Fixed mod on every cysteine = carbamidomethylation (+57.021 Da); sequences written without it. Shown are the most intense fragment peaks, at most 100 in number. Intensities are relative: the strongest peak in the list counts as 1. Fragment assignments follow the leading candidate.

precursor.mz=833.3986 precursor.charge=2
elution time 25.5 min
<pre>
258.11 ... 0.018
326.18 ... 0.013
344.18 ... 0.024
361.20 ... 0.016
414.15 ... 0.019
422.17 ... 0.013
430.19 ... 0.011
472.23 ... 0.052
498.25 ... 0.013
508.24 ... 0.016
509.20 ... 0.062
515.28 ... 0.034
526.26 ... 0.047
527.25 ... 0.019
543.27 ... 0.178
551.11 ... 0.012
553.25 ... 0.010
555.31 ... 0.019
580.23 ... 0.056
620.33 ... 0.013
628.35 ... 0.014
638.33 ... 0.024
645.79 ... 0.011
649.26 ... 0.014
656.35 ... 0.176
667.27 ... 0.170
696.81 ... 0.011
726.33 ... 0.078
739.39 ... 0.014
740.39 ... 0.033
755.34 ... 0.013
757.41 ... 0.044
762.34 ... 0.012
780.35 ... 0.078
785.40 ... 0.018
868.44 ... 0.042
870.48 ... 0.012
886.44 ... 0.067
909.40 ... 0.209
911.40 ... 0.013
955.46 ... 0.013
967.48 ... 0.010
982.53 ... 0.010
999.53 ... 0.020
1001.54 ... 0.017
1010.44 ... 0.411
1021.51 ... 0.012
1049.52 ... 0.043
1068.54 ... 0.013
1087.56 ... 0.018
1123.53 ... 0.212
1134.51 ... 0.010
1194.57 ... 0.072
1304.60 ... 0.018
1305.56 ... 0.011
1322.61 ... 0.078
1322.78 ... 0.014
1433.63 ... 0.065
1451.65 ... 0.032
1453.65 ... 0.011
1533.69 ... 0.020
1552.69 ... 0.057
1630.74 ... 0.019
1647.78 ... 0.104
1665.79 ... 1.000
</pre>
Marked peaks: 258.11: internal EQ, 344.18: b3, 422.17: y3, 430.19: internal TEQA, 472.23: b4, 509.20: y4, 515.28: a5, 526.26: b5-NH3, 543.27: b5, 553.25: y10-H2O(2+), 580.23: y5, 649.26: y6-H2O, 656.35: b6, 667.27: y6, 726.33: y13(2+), 739.39: b7-H2O, 740.39: b7-NH3, 757.41: b7, 762.34: y7-H2O, 780.35: y7, 868.44: b8-H2O, 886.44: b8, 909.40: y8, 999.53: b9, 1010.44: y9, 1068.54: b10-H2O, 1123.53: y10, 1194.57: y11, 1304.60: y12-H2O, 1322.61: y12, 1433.63: y13-H2O, 1451.65: y13, 1552.69: y14, 1665.79: precursor
Leading candidate: LTEQAITELSASCDK
Conf.: near certain, 99%
Precursor mass error: -6.0 ppm; Intensity explained: 86%; Bonds covered: 12 of 14; Protein: BHLH domain-containing protein (PDIGIT_LOCUS4162, A0A9W4U7X9); Species: Periconia digitata; Precursor neutral mass: 1664.783 Da; Cleavage: one end was not made by the enzyme; Residues the ladder does not order: C13-K15

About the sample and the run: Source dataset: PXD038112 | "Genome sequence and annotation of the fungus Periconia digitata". Sample species: Periconia digitata. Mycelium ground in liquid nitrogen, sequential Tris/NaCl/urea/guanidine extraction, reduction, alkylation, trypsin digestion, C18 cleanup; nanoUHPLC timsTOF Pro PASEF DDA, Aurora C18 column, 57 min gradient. Recorded for this sample: strain: Y3 (CNCM I-4278); material: mycelium. Digestion of the proteins employed trypsin. These spectra were measured on timsTOF Pro.